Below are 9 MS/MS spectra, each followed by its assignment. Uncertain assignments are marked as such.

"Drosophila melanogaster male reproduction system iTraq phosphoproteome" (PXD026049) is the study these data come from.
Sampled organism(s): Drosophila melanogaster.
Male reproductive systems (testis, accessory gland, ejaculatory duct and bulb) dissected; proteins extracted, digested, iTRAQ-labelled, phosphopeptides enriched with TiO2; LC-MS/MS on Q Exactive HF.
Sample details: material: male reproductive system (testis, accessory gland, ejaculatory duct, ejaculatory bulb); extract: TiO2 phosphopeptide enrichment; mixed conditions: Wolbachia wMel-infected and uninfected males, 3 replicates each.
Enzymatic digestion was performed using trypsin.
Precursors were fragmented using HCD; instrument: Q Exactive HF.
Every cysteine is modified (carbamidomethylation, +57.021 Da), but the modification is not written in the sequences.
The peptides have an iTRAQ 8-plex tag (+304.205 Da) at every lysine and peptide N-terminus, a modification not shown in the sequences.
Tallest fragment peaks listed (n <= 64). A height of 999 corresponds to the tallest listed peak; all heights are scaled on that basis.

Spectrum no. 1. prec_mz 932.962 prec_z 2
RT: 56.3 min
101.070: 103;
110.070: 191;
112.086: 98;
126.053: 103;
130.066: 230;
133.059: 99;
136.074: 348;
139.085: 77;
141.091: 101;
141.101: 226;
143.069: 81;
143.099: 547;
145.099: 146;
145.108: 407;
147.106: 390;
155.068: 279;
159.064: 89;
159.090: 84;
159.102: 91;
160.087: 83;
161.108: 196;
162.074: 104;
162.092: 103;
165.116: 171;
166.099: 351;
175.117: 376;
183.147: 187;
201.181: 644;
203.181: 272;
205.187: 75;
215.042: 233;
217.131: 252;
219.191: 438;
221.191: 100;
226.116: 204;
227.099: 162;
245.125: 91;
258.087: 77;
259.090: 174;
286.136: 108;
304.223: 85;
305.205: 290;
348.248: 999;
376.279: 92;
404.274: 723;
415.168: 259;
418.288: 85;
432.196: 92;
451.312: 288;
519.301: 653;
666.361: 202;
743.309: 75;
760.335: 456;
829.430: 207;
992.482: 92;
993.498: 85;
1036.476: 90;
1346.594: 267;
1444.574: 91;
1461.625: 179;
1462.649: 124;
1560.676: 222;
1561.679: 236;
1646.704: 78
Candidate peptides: {"VDFYYLPGSSPCR": "secure, 99%"}
Monoisotopic mass: 1863.9132 Da
Backbone bonds with an ion: 8 of 12
Protein match: Glutathione S-transferase D1 (GstD1, P20432)
Fragment ions: y1 +R (175.117), y3 +PC (432.196), y7 (760.335), y9 +YL (1036.476), y11 +FY (1346.594), y12 +D (1461.625), b1 +V (404.274), b2 +D (519.301), b3 +F (666.361), b4 +Y (829.430), b5 +Y (992.482), y3-NH3 (415.168), y7-NH3 (743.309), a1 (376.279), imm(R-NH3) (112.086), imm(Y) (136.074)

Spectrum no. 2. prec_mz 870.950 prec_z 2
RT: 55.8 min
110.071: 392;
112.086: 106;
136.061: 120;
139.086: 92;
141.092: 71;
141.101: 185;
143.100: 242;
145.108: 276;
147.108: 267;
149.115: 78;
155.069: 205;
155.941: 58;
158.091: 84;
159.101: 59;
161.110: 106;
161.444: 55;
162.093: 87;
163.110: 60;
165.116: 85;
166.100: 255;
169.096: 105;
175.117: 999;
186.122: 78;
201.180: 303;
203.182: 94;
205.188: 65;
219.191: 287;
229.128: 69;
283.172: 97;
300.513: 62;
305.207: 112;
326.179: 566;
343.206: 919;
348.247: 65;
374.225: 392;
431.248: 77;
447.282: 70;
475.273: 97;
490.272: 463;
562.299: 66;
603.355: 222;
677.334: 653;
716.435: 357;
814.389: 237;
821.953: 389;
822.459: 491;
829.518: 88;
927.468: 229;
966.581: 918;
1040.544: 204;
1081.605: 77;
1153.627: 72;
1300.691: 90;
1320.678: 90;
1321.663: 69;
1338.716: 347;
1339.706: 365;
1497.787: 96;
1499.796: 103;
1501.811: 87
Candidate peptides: {"S[Phospho]TSDHLLLFPAR": "favoured, 65%", "STS[Phospho]DHLLLFPAR": "outside chance, 30%", "ST[Phospho]SDHLLLFPAR": "outside chance, 5%"}
Protein match: E3 ubiquitin-protein ligase hyd (hyd, P51592)
Fragment ions, taking the likeliest candidate: y1 +R (175.117), y3 +PA (343.206), y4 +F (490.272), y5 +L (603.355), y6 +L (716.435), y7 +L (829.518), y8 +H (966.581), y9 +D (1081.605), y1-NH3 (158.091), y2-NH3 (229.128), y3-NH3 (326.179), b2-H3PO4 (475.273), b4-H3PO4 (677.334), b5-H3PO4 (814.389), b6-H3PO4 (927.468), precursor-H3PO4(2+) (821.953), int(PA-CO) (141.101), int(PA) (169.096), imm(H) (110.071), imm(R-NH3) (112.086), precursor-H3PO4(2+) isotope (822.459)

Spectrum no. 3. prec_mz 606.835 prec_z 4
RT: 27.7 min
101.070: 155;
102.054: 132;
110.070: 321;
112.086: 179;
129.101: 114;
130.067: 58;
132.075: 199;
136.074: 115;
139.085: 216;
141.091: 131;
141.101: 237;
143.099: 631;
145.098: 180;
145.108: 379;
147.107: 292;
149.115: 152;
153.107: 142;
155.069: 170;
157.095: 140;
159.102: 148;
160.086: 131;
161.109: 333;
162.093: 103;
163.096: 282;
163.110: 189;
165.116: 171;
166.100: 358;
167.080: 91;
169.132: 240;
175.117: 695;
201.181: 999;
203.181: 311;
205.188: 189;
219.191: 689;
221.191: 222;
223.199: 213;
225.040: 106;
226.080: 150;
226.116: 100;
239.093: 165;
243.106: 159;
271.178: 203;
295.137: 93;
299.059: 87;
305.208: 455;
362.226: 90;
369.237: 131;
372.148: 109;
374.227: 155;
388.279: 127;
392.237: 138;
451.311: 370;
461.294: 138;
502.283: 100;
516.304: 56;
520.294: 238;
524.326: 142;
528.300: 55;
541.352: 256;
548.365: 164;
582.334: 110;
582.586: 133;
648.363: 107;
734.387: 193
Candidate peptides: {"SQVDEKPQS[Phospho]PVPLRR": "probable, 90%"}
Monoisotopic mass: 2423.3147 Da
Backbone bonds with an ion: 7 of 14
Protein match: Coronin (pod1, D6W4T8)
Fragment ions: y1 +R (175.117), y4 +PLR (541.352), y4(2+) (271.178), y6(2+) +PV (369.237), b1 +S (392.237), b2 +Q (520.294), b4 +VD (734.387), b6(2+) +EK (648.363), y4-NH3 (524.326), y9-H3PO4(2+) (516.304), b2-H2O (502.283), precursor-H3PO4(4+) (582.334), imm(Q) (101.070), imm(E) (102.054), imm(R-NH3) (112.086), intact tag (305.208), precursor-H3PO4(4+) isotope (582.586)

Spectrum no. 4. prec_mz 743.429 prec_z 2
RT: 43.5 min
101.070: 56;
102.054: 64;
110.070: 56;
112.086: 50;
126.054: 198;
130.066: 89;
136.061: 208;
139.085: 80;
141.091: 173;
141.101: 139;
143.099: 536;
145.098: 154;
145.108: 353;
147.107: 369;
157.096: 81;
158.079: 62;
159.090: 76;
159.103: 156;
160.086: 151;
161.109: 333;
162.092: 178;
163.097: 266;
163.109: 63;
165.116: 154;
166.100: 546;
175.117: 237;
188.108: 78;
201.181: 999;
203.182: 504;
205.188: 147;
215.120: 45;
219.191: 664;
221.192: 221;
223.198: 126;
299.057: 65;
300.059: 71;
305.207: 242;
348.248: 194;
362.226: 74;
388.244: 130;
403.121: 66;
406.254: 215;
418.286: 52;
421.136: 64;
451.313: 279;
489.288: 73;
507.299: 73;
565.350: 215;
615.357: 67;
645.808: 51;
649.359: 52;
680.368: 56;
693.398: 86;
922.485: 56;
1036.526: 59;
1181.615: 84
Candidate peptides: {"TTWLDNK": "probable, 90%"}
Monoisotopic mass: 1484.8449 Da
Backbone bonds with an ion: 5 of 6
Fragment ions: y1 +K (451.313), y2 +N (565.350), y3 +D (680.368), b1 +T (406.254), b2 +T (507.299), b2-H2O (489.288), imm(W) (159.090), intact tag (305.207)

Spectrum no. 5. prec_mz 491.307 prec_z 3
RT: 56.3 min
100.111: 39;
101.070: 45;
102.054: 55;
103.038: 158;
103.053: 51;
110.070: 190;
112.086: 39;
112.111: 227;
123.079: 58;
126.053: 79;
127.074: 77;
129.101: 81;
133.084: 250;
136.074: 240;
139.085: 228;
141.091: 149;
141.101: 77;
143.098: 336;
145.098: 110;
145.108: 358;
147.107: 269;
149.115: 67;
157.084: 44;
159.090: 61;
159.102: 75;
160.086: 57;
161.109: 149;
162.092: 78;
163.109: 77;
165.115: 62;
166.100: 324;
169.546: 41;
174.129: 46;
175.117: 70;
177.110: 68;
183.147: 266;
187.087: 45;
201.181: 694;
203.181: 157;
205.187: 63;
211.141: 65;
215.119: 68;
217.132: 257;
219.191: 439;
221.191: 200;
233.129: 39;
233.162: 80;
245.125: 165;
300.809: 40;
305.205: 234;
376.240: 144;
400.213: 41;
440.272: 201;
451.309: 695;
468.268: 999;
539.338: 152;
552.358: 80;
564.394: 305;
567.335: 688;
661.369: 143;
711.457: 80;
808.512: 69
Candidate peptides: {"YVPPFLK": "secure, 99%"}
Monoisotopic mass: 1470.9060 Da
Backbone bonds with an ion: 6 of 6
Protein match: Eukaryotic translation initiation factor 3 subunit G-1 (eIF3g1, Q9W4X7)
Fragment ions: y1 +K (451.309), y2 +L (564.394), y3 +F (711.457), y4 +P (808.512), b1 +Y (468.268), b2 +V (567.335), a1 (440.272), a2 (539.338), imm(Y) (136.074), intact tag (305.205)

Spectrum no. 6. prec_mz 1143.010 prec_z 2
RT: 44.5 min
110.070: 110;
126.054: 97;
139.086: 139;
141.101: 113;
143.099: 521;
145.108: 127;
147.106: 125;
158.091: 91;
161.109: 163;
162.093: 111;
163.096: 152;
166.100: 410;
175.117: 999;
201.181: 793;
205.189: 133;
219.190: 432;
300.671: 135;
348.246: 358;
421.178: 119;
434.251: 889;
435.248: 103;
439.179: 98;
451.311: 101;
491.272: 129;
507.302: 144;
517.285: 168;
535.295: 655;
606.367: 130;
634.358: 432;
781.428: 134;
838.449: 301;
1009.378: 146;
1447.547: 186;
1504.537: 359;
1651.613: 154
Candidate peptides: {"ETVFGPPEDNSEEEMDR": "probable, 90%"}
Monoisotopic mass: 2284.0108 Da
Backbone bonds with an ion: 8 of 16
Protein match: AT13886p (Dmel\CG30376, Q7JQU6)
Fragment ions: y1 +R (175.117), y3 +MD (421.178), y8 (1009.378), y12 (1447.547), y14 +FG (1651.613), b1 +E (434.251), b2 +T (535.295), b3 +V (634.358), b4 +F (781.428), b5 +G (838.449), y1-NH3 (158.091), b2-H2O (517.285), a2 (507.302), a3 (606.367), int(PPED) (439.179)

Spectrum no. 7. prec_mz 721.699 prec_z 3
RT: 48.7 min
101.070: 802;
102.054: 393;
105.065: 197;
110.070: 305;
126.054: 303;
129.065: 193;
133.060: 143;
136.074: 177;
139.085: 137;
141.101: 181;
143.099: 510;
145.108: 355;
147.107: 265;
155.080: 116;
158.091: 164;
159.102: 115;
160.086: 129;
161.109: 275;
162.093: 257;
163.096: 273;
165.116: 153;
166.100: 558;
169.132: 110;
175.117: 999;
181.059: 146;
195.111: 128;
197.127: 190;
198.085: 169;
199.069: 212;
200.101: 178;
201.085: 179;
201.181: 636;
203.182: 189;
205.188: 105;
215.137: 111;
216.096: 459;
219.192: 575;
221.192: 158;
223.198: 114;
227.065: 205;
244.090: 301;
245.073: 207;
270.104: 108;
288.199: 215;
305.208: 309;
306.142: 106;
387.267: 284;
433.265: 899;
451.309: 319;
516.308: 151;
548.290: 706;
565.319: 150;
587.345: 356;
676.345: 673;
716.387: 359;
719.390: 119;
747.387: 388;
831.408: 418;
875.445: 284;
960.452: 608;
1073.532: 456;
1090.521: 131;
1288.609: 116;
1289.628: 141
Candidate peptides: {"QDQAQSQIEDEAEVLR": "secure, 99%"}
Monoisotopic mass: 2162.0758 Da
Backbone bonds with an ion: 14 of 15
Protein match: GH11711p (CG17093, Q9VKT1)
Fragment ions: y1 +R (175.117), y2 +L (288.199), y3 +V (387.267), y4 +E (516.308), y5 +A (587.345), y6 +E (716.387), y7 +D (831.408), y8 +E (960.452), y9 +I (1073.532), y11 +SQ (1288.609), b1 +Q (433.265), b2 +D (548.290), b3 +Q (676.345), b4 +A (747.387), b5 +Q (875.445), b7 +SQ (1090.521), y1-NH3 (158.091), a4 (719.390), imm(Q) (101.070), imm(E) (102.054), intact tag (305.208)

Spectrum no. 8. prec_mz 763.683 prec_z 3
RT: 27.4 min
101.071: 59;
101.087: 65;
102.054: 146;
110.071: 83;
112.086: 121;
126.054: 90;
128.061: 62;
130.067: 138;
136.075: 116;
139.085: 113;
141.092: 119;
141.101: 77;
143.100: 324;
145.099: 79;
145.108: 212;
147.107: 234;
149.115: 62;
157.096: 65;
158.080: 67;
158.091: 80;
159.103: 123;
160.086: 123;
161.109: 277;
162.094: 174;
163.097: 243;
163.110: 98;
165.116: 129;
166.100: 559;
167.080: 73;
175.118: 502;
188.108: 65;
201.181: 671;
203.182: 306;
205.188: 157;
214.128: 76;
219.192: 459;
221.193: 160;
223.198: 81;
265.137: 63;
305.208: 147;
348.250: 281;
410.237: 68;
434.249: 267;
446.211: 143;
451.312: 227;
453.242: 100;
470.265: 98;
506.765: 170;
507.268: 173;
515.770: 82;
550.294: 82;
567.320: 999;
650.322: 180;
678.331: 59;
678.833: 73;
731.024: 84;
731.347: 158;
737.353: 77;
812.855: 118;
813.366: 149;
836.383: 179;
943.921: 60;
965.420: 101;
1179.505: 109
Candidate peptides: {"ETDADEVDGRYS[Phospho]PPPTR": "secure, 99%"}
Monoisotopic mass: 2288.0265 Da
Backbone bonds with an ion: 8 of 16
Protein match: LD38861p (Dmel\CG2246, Q8IMI0)
Fragment ions: y1 +R (175.118), y4 +PPT (470.265), y5 +P (567.320), b1 +E (434.249), b3 +TD (650.322), b5 +AD (836.383), b6 +E (965.420), b8 +VD (1179.505), y1-NH3 (158.091), y4-NH3 (453.242), y5-NH3 (550.294), y9-H3PO4(2+) (506.765), y12-H3PO4(2+) (678.331), b12-H3PO4(2+) (812.855), precursor-H3PO4(3+) (731.024), imm(E) (102.054), imm(R-NH3) (112.086), imm(Y) (136.075), intact tag (305.208), y9-H3PO4(2+) isotope (507.268), y12-H3PO4(2+) isotope (678.833)

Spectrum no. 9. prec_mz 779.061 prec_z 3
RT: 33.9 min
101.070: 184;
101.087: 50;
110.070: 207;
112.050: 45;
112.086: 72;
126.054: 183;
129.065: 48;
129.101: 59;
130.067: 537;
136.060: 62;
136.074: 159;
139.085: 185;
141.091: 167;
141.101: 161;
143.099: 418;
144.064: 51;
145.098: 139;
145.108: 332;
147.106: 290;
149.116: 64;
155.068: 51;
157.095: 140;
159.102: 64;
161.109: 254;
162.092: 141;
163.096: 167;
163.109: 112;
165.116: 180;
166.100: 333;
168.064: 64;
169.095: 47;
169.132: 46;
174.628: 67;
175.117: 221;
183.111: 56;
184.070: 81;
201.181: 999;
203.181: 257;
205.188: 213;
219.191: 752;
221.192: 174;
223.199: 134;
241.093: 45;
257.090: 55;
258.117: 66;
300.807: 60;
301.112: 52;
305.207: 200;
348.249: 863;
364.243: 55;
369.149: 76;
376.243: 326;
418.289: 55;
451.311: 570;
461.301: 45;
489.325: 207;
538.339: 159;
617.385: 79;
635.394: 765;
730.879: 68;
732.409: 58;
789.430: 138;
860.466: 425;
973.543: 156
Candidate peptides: {"ALQDGALSSSGS[Phospho]GGQPSK": "outside chance, 30%", "ALQDGALSS[Phospho]SGSGGQPSK": "outside chance, 25%", "ALQDGALS[Phospho]SSGSGGQPSK": "outside chance, 25%", "ALQDGALSSS[Phospho]GSGGQPSK": "outside chance, 20%"}
Fragment ions, taking the likeliest candidate: y1 +K (451.311), y2 +S (538.339), y3 +P (635.394), b1 +A (376.243), b2 +L (489.325), b3 +Q (617.385), b4 +D (732.409), b5 +G (789.430), b6 +A (860.466), b7 +L (973.543), a1 (348.249), int(QDG) (301.112), imm(Q) (101.070), intact tag (305.207)